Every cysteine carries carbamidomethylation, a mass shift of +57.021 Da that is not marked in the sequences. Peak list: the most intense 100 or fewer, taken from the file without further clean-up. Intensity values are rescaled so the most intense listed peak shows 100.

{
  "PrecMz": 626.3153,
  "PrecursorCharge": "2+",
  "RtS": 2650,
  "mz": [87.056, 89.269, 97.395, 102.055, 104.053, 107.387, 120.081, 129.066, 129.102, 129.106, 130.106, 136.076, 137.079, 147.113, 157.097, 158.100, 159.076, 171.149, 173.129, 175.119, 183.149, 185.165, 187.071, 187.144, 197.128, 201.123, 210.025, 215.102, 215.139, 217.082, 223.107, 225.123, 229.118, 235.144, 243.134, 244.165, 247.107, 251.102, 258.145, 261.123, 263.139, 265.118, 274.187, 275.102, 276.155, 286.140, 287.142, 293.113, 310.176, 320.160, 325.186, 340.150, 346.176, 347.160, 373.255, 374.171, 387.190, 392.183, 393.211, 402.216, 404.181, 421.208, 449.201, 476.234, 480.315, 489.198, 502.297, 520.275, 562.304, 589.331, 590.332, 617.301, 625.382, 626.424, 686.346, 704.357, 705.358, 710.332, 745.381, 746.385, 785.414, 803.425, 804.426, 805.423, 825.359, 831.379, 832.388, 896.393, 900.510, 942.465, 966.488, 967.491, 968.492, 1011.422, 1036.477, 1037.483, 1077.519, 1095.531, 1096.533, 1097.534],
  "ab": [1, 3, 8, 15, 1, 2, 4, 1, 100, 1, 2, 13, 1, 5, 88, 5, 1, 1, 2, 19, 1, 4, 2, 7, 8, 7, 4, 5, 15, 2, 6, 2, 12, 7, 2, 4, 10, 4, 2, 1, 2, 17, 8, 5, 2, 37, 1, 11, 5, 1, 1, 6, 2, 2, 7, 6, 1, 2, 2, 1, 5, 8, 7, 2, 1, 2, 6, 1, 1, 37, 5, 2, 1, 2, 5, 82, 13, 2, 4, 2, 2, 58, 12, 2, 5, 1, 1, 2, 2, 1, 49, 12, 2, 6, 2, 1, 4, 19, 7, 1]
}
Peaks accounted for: 102.055 Imm-E, 129.102 a2, 130.106 a2 isotope, 136.076 Imm-Y, 137.079 Imm-Y isotope, 157.097 b2, 158.100 b2 isotope, 175.119 y1, 201.123 internal VE-28, 215.102 internal VD, 217.082 internal SE, 229.118 internal VE, 235.144 internal YV-28, 258.145 a3, 263.139 internal YV, 265.118 internal EY-28, 274.187 y2, 275.102 internal EY-18, 286.140 b3, 287.142 b3 isotope, 293.113 internal EY, 373.255 y3, 374.171 internal VEY-18, 392.183 internal VEY, 393.211 y7-18^2, 402.216 y7^2, 421.208 a4, 449.201 b4, 502.297 y4, 589.331 y5, 590.332 y5 isotope, 686.346 y6-18, 704.357 y6, 705.358 y6 isotope, 785.414 y7-18, 803.425 y7, 804.426 y7 isotope, 805.423 y7 2nd isotope, 966.488 y8, 967.491 y8 isotope, 968.492 y8 2nd isotope, 1095.531 y9, 1096.533 y9 isotope, 1097.534 y9 2nd isotope
Top hit: GVEYVDSEVVR
ID confidence: 99%
Precursor mass error: +1.4 ppm | Share of listed intensity explained: 80% | Bond coverage: 9 of 10 | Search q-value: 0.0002 | Protein match: RRM domain-containing protein (PLOB_00019558, A0ABN8NKH5) | Residues: 202-212 | Taxon: Porites lobata | Measured neutral mass: 1250.616 Da

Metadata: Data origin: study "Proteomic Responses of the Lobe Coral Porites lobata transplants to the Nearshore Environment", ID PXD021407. Species of origin: Porites lobata. Coral host S9 fraction in 6 M urea, centrifuged to remove zooxanthellae; reduced, alkylated, trypsin-digested; nanoLC C18 (5-35% acetonitrile, 90 min) on Q Exactive, top-20 DDA, triplicate injections, QC every 5th injection. Sample details: material: coral fragment; extract: host S9 post-mitochondrial protein fraction, tryptic digest. Proteins were proteolysed with trypsin. Fragmentation was carried out by HCD, with Q Exactive as the instrument.